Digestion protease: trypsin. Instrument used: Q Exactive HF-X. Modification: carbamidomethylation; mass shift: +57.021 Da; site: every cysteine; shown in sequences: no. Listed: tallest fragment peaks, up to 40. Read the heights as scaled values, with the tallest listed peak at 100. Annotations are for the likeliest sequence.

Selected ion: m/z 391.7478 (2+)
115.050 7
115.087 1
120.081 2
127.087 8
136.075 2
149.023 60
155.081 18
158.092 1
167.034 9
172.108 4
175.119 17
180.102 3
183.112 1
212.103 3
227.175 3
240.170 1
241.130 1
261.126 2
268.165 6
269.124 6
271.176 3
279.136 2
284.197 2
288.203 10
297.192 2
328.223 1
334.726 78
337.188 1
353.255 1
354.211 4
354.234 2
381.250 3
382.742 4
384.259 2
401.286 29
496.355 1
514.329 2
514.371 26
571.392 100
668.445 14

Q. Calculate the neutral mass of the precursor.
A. In daltons, 781.481, from (m/z − 1.00728) × 2.

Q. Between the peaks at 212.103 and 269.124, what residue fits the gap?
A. The separation is 57.021, consistent with glycine (G) at residue mass 57.021.

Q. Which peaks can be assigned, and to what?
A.
- 175.119: y1 +R
- 288.203: y2 +L
- 401.286: y3 +L
- 514.371: y4 +L
- 571.392: y5 +G
- 668.445: y6 +P
- 334.726: y6(2+)
- 115.050: b2 +GG
- 212.103: b3 +P
- 269.124: b4 +G
- 158.092: y1-NH3
- 271.176: y2-NH3
- 384.259: y3-NH3
- 241.130: a4
- 382.742: prec-H2O(2+)
- 127.087: int(GP-CO)
- 155.081: int(GP)
- 227.175: int(LL)
- 268.165: int(PGL)
- 284.197: int(GLL)
- 381.250: int(PGLL)

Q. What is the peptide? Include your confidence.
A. GGPGLLLR
ID confidence: 99%

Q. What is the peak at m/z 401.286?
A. The identity of the m/z 401.286 peak is y3: the last 3 residues (LLR), charge 1+.

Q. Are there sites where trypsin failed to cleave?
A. None present.

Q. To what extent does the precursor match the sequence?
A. Calculated m/z 391.7478 implies an error of 0.0 ppm.

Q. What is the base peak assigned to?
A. The peak at m/z 571.392 comes from y5, that is, the last 5 residues (GLLLR), charge 1+.